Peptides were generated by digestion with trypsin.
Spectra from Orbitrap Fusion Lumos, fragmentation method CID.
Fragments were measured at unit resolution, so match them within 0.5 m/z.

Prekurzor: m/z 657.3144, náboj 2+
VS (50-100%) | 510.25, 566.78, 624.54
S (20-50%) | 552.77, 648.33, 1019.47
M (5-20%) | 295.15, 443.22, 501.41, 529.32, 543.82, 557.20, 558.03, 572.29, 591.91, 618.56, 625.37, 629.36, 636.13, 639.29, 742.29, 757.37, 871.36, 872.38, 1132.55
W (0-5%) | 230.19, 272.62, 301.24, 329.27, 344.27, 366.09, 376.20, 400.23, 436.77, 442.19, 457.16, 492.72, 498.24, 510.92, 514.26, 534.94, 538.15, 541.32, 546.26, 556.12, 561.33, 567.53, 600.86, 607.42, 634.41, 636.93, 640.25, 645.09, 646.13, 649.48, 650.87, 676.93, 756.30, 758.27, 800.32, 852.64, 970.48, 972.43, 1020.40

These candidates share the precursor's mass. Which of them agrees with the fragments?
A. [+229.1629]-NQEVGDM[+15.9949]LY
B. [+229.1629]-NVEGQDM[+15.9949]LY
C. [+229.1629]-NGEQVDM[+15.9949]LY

Select B ([+229.1629]-NVEGQDM[+15.9949]LY). Matched fragment ions of the b and y series: 10 for A, 13 for B and 9 for C.

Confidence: 99%
Assigned peaks: 295.15 (y2) | 442.19 (y3) | 443.22 (b2) | 557.20 (y4) | 572.29 (b3) | 629.36 (b4) | 648.33 (p-H2O++) | 742.29 (y6) | 757.37 (b5) | 758.27 (b5 isotope) | 871.36 (y7) | 872.38 (b6) | 1019.47 (b7) | 1020.40 (b7 isotope) | 1132.55 (b8)